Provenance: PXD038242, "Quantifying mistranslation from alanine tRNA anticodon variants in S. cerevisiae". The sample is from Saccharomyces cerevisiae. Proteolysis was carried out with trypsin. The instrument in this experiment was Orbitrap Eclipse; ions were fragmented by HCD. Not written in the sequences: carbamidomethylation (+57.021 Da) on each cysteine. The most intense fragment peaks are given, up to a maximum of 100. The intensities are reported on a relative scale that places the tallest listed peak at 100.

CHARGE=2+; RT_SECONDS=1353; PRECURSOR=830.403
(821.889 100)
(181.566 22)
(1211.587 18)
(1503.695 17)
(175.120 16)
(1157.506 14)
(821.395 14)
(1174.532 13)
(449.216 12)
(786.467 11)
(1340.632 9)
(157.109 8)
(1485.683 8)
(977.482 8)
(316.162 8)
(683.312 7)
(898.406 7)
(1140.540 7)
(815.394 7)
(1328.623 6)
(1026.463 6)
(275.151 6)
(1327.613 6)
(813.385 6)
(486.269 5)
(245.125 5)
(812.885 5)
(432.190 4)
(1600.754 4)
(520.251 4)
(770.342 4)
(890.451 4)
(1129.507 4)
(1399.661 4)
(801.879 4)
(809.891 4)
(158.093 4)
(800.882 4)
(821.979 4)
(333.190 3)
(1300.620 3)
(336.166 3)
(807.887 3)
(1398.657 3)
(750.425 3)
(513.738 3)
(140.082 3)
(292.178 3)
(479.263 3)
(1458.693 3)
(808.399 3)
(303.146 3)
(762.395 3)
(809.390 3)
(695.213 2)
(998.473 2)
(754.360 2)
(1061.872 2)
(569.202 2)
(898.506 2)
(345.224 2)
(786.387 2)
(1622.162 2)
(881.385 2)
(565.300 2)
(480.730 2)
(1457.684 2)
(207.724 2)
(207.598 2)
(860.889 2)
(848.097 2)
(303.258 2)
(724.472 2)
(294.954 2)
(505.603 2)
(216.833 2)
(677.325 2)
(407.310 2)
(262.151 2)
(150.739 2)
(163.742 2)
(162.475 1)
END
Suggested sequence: RYEAYSQQMK[+42.0106]ASR - 0.99
PTMs: acetylation on K10 | Chemical formula: C70H110N22O23S | Monoisotopic mass: 1658.7835 Da | Share of listed intensity explained: 68% | Cleavages seen: 12 of 12 | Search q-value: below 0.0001 | From protein: Cell division control protein 48 (CDC48, P25694) | Protein positions: 776-788 | Organism: Saccharomyces cerevisiae | Precursor neutral mass: 1658.791 Da
Labelled peaks:
  157.109 y1-18
  158.093 y1-17
  175.120 y1
  245.125 y2-17
  262.151 y2
  292.178 a2
  303.146 b2-17
  316.162 y3-17
  333.190 y3
  432.190 b3-17
  449.216 b3
  480.730 y8-17^2
  486.269 y4-17
  513.738 b8^2
  520.251 b4
  683.312 b5
  762.395 y6
  770.342 b6
  821.395 prec-18^2
  821.889 prec-17^2
  881.385 b7-17
  890.451 y7
  898.406 b7
  977.482 y8
  998.473 a8
  1026.463 b8
  1129.507 a9
  1140.540 y9
  1157.506 b9
  1211.587 y10
  1327.613 b10
  1328.623 b10 M+1
  1340.632 y11
  1398.657 b11
  1399.661 b11 M+1
  1457.684 a12
  1458.693 a12 M+1
  1485.683 b12
  1503.695 y12